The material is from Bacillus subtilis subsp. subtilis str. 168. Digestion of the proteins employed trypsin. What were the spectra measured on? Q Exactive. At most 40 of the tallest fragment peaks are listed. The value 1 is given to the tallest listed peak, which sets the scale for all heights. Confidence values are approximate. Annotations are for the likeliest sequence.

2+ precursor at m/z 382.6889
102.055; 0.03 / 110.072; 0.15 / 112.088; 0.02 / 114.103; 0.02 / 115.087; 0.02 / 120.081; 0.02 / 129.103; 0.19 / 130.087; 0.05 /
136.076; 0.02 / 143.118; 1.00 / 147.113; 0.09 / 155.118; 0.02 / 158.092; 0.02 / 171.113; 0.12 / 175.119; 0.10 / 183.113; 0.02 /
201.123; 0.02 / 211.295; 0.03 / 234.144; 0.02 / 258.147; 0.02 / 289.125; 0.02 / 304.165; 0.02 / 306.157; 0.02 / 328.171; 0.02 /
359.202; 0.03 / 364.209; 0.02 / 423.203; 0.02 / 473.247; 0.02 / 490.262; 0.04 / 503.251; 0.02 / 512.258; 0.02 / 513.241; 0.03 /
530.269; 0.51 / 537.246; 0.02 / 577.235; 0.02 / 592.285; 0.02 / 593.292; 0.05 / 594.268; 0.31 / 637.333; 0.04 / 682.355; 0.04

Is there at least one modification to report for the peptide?
Yes. Modification(s): oxidation on M6.

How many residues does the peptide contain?
It contains 7 residues.

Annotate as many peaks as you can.
175.12 (y1), 423.20 (y3), 537.25 (y4), 594.27 (y5), 171.11 (b2), 158.09 (y1-NH3), 359.20 (y3-CH4SO), 473.25 (y4-CH4SO), 530.27 (y5-CH4SO), 577.24 (y5-NH3), 289.13 (y5-NH3++), 143.12 (a2), 112.09 (imm. R-NH3)

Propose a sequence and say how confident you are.
GIGNTM[Oxidation]R
How sure: 95%